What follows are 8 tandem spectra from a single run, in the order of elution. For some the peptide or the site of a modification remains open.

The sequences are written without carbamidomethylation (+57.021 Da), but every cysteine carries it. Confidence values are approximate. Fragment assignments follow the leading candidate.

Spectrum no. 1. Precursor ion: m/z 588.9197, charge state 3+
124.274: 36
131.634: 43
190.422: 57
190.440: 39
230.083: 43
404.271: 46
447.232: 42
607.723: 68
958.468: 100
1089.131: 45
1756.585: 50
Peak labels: [(447.232, "y3"), (958.468, "y8")]
Plausible peptides: {"NSCPSCTPGQTQHYK": 0.60}

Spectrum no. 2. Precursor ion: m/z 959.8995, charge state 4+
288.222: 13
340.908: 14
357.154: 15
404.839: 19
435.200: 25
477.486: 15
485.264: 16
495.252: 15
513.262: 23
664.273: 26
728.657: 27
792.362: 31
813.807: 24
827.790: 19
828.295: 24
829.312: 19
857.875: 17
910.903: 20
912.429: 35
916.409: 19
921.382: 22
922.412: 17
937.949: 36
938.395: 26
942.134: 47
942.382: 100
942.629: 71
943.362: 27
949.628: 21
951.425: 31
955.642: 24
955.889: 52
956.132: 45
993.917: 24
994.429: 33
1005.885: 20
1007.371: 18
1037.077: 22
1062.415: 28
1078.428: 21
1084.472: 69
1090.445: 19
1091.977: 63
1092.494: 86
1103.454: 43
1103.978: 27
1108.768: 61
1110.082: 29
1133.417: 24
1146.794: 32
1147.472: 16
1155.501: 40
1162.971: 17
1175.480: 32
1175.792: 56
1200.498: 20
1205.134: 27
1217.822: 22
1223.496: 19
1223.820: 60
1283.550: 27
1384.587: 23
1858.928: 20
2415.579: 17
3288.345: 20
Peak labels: [(435.200, "y4"), (664.273, "y6"), (792.362, "y7"), (1084.472, "y9"), (1155.501, "y10"), (1283.550, "y11"), (1384.587, "y12"), (993.917, "y17++"), (1091.977, "y19++"), (1200.498, "y21++"), (1108.768, "y30+++"), (1175.480, "y32+++"), (1223.496, "y34+++"), (942.134, "y35++++"), (513.262, "b6"), (1162.971, "y20-H2O++"), (495.252, "b6-H2O"), (955.642, "precursor-NH3++++"), (942.382, "y35++++ 13C"), (942.629, "y35++++ 13C2"), (955.889, "precursor-NH3++++ 13C"), (956.132, "precursor-NH3++++ 13C2")]
Plausible peptides: {"APGSSLGCGEGCGPQGCPVCLAEETQAYEKNDACGK with a sodium ion in place of a proton (+21.982 Da); the site is not settled": 0.40}

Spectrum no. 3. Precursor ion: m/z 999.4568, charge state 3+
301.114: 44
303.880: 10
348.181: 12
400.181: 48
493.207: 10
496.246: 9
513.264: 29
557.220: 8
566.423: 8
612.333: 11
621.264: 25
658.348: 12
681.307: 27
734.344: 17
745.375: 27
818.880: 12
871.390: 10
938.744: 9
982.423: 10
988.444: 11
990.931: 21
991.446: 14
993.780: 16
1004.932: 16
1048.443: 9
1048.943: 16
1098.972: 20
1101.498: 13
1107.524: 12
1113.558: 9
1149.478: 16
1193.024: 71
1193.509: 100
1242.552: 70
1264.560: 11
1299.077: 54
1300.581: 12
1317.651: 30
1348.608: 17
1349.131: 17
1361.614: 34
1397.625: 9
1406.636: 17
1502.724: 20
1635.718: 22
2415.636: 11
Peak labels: [(493.207, "y4"), (621.264, "y6"), (734.344, "y7"), (1101.498, "y10"), (1264.560, "y11"), (1361.614, "y12"), (681.307, "y12++"), (1004.932, "y18++"), (1048.443, "y19++"), (1098.972, "y20++"), (1193.024, "y22++"), (1242.552, "y23++"), (1299.077, "y24++"), (1348.608, "y25++"), (301.114, "b3"), (400.181, "b4"), (513.264, "b5"), (612.333, "b6"), (1635.718, "b16"), (982.423, "y9-H2O"), (1397.625, "y26-NH3++"), (496.246, "b5-NH3"), (993.780, "precursor-NH3+++"), (1048.943, "y19++ 13C")]
Plausible peptides: {"NADVLVSTTSPLGNDEPYTEHIGACGEK, carrying a sodium ion in place of a proton (+21.982 Da) at an undetermined site": 0.40}

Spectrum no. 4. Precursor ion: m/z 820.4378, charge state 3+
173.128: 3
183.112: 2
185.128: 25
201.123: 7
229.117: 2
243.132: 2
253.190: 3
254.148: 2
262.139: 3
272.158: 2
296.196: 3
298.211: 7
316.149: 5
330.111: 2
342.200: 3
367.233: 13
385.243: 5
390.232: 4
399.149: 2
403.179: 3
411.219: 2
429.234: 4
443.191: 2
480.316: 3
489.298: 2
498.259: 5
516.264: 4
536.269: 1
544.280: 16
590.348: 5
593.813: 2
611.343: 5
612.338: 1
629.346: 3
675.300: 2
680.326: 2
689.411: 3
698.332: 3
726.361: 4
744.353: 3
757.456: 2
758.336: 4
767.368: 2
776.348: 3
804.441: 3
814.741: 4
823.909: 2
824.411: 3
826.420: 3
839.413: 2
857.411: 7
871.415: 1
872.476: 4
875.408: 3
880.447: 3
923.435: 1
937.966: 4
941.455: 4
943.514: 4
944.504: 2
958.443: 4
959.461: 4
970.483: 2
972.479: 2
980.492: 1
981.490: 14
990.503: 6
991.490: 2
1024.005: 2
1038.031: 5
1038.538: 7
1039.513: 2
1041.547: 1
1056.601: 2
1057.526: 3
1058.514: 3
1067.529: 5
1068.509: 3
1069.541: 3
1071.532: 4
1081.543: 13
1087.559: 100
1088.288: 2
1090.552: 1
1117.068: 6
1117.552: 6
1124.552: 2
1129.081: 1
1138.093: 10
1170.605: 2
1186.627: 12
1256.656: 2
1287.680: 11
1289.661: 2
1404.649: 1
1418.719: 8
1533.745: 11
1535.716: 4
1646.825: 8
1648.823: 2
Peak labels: none
Plausible peptides: unidentified

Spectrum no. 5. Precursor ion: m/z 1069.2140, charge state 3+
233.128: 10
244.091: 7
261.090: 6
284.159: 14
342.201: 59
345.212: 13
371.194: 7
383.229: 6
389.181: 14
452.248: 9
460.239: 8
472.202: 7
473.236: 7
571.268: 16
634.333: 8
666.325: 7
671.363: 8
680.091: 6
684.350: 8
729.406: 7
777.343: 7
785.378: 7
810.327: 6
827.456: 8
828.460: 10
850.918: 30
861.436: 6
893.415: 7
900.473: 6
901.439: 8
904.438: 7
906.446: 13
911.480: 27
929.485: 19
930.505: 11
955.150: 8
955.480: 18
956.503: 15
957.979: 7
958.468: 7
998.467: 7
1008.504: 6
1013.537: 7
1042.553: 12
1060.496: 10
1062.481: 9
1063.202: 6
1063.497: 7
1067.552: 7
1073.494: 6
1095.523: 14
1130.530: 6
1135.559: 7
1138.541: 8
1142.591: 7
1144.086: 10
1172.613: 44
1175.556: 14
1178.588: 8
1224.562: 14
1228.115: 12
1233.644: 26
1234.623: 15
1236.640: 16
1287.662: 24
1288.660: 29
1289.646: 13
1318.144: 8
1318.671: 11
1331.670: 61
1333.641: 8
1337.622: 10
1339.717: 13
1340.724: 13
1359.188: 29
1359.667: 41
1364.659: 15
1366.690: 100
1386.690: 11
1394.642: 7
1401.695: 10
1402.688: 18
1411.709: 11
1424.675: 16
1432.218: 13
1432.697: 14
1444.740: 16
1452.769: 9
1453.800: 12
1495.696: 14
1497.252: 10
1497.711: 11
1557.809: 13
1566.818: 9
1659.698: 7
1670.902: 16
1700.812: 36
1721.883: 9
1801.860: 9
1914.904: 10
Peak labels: [(634.333, "y6"), (1234.623, "y11"), (1331.670, "y12"), (666.325, "y12++"), (1444.740, "y13"), (1557.809, "y14"), (1670.902, "y15"), (1144.086, "y21++"), (1172.613, "y22++"), (1236.640, "y23++"), (1318.144, "y24++"), (1366.690, "y25++"), (1432.218, "y26++"), (955.150, "y26+++"), (342.201, "b3"), (473.236, "b4"), (827.456, "y15-NH3++"), (1042.553, "y19-NH3++"), (1228.115, "y23-NH3++"), (1063.202, "precursor-NH3+++"), (244.091, "internal GGE"), (389.181, "internal PYQ"), (955.480, "y26+++ 13C")]
Plausible peptides: {"VLEMPYQGGELSMVILLPKDIEDESTGLK at M+1": 0.85}
Calculated monoisotopic mass: 3203.6346 Da; Residues the ladder does not order: V1-E3, G9-V14, K19-D23, E24-K29

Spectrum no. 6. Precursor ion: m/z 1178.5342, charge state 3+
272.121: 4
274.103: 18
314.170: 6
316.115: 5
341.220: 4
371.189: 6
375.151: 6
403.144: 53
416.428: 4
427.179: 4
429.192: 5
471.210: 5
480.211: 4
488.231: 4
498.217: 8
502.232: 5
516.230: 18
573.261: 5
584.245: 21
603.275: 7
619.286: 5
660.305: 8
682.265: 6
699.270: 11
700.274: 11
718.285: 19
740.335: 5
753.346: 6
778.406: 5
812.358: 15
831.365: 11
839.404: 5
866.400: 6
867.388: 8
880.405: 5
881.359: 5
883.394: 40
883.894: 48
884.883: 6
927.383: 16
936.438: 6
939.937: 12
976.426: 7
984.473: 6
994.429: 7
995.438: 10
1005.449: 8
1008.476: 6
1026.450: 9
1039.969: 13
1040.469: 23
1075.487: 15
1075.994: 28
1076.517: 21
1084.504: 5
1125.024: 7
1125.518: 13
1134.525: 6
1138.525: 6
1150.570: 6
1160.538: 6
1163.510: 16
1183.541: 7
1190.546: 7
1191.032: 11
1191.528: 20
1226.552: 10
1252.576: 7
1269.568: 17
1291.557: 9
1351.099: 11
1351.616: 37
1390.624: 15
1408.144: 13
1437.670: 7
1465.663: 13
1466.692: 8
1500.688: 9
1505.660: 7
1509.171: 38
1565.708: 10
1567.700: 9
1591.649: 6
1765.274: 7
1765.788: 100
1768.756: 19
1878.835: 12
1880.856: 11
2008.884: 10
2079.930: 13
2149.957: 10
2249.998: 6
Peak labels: [(584.245, "y4"), (699.270, "y5"), (812.358, "y6"), (927.383, "y7"), (1026.450, "y8"), (1163.510, "y9"), (1291.557, "y10"), (1390.624, "y11"), (1505.660, "y12"), (753.346, "y12++"), (1765.788, "y14"), (883.394, "y14++"), (1878.835, "y15"), (939.937, "y15++"), (1039.969, "y17++"), (2149.957, "y18"), (1075.487, "y18++"), (1125.024, "y19++"), (1190.546, "y20++"), (1269.568, "y22++"), (1351.099, "y23++"), (274.103, "b3"), (403.144, "b4"), (516.230, "b5"), (718.285, "b7"), (831.365, "b8"), (994.429, "b9"), (573.261, "y9-H2O++"), (995.438, "y16-H2O++"), (498.217, "b5-H2O"), (700.274, "b7-H2O"), (976.426, "b9-H2O"), (2008.884, "b19-H2O"), (1351.616, "b25-H2O++"), (1408.144, "b26-H2O++"), (1465.663, "b27-H2O++"), (375.151, "a4"), (488.231, "a5"), (272.121, "internal AAE"), (314.170, "internal AEI"), (316.115, "internal DAE"), (371.189, "internal VAAE"), (603.275, "internal PYDVQ"), (740.335, "internal PYDVQH"), (883.894, "y14++ 13C"), (1040.469, "y17++ 13C"), (1075.994, "y18++ 13C"), (1125.518, "y19++ 13C")]
Plausible peptides: {"SDAEISDLYSAMVAAEIPYDVQHVDIDYMDR at M+2": 0.99}
Calculated monoisotopic mass: 3530.5858 Da; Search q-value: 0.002; Residues the ladder does not order: S1-A3, S6-D7, S10-A11, A15-E16, P18-Y19, Y28-R31

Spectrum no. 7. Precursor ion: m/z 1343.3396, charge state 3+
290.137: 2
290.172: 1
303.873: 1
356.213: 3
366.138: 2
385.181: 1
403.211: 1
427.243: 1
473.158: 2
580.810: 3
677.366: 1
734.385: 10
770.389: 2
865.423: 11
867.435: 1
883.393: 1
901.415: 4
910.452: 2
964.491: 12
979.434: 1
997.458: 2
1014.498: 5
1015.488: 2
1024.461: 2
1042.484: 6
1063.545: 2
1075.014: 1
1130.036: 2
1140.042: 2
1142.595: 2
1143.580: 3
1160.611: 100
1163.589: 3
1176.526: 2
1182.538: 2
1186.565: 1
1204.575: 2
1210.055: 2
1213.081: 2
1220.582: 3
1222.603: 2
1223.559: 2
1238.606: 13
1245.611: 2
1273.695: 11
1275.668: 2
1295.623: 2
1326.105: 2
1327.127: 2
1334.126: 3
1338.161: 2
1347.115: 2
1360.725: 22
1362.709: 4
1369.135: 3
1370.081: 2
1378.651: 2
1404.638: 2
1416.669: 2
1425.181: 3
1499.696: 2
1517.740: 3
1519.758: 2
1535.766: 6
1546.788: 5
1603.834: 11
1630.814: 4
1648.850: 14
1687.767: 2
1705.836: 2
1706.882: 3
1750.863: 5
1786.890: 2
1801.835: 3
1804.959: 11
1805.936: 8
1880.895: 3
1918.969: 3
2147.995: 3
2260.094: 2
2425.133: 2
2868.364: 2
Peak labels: [(677.366, "y6"), (734.385, "y7"), (865.423, "y8"), (964.491, "y9"), (1063.545, "y10"), (1160.611, "y11"), (580.810, "y11++"), (1273.695, "y12"), (1360.725, "y13"), (1546.788, "y14"), (1603.834, "y15"), (356.213, "b3"), (1042.484, "b9"), (1238.606, "b11"), (1535.766, "b14"), (1648.850, "b15"), (1804.959, "b17"), (1918.969, "b18"), (1334.126, "b24++"), (1142.595, "y11-H2O"), (1143.580, "y11-NH3"), (867.435, "y16-NH3++"), (1338.161, "y25-NH3++"), (1024.461, "b9-H2O"), (1220.582, "b11-H2O"), (1517.740, "b14-H2O"), (2260.094, "b21-NH3"), (1130.036, "b21-H2O++"), (1369.135, "b25-NH3++"), (1425.181, "b26-H2O++"), (385.181, "internal GVNN"), (473.158, "internal NNDE")]
Plausible peptides: {"ELLASEDFHPVPSIIGVNNDEFGWSIPVVMGSAQMIK at M+1": 0.40, "ELLASEDFHPVPSIIGVNN[+0.9840]DEFGWSIPVVMGSAQMIK": 0.30, "ELLASEDFHPVPSIIGVN[+0.9840]NDEFGWSIPVVMGSAQMIK": 0.15}

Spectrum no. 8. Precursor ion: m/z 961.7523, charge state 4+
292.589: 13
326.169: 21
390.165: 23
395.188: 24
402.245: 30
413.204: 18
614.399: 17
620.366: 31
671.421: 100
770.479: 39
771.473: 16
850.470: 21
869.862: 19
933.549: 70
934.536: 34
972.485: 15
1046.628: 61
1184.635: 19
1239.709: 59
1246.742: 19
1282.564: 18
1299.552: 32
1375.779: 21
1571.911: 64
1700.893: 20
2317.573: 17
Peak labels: [(402.245, "y3"), (614.399, "y5"), (671.421, "y6"), (770.479, "y7"), (933.549, "y8"), (1046.628, "y9"), (1246.742, "y11"), (1375.779, "y12"), (1571.911, "y14"), (1299.552, "b11"), (1282.564, "b11-NH3"), (326.169, "internal PVE"), (390.165, "internal PYE"), (413.204, "internal PVES")]
Plausible peptides: {"MALFQDQSYTNPYEGAEVLLPVESILYVGVLLNR at M+2": 0.90}
Calculated monoisotopic mass: 3840.9648 Da; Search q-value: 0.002; Residues the ladder does not order: M1-N11, P12-L20, P21-V22, S24-I25, V30-L31, L32-R34

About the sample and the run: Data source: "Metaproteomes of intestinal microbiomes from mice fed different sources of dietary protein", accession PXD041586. Sample details: strain: C57BL/6J; material: feces; treatment: 20% casein protein diet. Digestion was done with trypsin. Peptides were fragmented with HCD and the spectra were recorded on Q Exactive HF.